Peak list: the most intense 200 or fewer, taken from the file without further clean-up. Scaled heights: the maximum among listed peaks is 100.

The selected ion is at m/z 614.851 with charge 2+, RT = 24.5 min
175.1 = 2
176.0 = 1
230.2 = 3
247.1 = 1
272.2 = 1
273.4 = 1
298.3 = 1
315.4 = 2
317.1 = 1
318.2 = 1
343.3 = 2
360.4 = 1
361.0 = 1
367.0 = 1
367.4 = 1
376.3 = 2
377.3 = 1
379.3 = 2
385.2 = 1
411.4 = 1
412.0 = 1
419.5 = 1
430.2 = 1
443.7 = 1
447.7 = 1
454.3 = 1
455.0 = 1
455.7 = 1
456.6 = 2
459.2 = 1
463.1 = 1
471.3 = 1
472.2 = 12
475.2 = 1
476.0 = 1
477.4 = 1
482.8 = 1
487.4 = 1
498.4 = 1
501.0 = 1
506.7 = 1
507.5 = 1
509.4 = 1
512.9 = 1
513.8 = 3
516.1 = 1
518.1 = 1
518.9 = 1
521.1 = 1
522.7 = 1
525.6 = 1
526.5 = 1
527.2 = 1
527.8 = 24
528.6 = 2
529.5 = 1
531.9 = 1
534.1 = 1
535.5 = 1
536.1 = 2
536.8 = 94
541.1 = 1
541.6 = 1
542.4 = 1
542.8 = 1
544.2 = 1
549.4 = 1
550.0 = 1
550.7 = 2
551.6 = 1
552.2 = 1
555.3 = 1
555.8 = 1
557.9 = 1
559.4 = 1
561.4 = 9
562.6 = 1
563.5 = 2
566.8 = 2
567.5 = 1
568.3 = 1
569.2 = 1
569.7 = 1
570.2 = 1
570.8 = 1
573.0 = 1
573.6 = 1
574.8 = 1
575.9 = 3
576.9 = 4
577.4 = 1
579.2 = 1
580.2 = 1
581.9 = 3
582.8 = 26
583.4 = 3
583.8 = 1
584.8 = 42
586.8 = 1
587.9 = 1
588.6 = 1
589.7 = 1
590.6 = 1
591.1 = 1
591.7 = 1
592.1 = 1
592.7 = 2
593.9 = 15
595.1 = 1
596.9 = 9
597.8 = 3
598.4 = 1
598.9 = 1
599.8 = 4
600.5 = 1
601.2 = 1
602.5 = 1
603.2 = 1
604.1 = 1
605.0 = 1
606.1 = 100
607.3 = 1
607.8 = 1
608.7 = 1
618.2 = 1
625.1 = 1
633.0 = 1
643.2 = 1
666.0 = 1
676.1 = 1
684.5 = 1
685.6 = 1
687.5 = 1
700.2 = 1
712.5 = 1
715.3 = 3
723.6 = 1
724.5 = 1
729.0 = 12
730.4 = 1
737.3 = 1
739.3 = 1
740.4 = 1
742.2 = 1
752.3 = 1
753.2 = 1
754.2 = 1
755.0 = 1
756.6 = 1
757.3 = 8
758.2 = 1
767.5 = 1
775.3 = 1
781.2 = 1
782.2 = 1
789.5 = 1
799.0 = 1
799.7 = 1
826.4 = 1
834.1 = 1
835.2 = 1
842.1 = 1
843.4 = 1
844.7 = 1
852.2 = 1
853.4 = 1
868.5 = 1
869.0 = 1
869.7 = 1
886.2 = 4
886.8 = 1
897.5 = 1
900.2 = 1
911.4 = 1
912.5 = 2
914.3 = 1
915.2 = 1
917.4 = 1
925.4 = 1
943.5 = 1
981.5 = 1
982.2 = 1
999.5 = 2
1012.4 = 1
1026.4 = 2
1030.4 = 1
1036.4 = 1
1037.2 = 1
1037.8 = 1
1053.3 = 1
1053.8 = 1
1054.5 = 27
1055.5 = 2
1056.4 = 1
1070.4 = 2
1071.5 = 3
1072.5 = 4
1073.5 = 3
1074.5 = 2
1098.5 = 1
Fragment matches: y1 = 175.1, y4 = 472.2, b9++ = 527.8, precursor-H2O++ = 606.1, b6 = 757.3, b6 13C = 758.2, y9 = 886.2, b9 = 1054.5, b9 13C = 1055.5
Putative IDs:
1. (tmt)-LSGGGRPAER [0.95]
Modifications: a TMT 6/10/11-plex tag on the N-terminus
Elemental formula: C48[13C]4H90N17[15N]O16
Calculated mass: 1227.6887 Da
Protein: Numb-like protein (Numbl, O08919)
Protein's organism: Mus musculus

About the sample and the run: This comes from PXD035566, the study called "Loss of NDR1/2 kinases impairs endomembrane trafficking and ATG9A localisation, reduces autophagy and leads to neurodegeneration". Derived from Mus musculus. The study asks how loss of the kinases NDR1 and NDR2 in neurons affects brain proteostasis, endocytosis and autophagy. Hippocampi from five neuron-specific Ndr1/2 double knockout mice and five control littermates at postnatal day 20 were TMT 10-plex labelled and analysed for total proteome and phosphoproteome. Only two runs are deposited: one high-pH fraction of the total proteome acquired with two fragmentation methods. Recorded for this sample: strain: C57BL/6J background; material: hippocampus; time: postnatal day 20; extract: total proteome (phospho-enrichment flow-through), high-pH reversed-phase fraction; tmt mix: 5 control and 5 Ndr1/2 double knockout hippocampi; fraction: high-pH fraction 4. The protease here was trypsin. MS/MS on Orbitrap Eclipse, fragmentation by CID. Fragment tolerance: 0.5 m/z.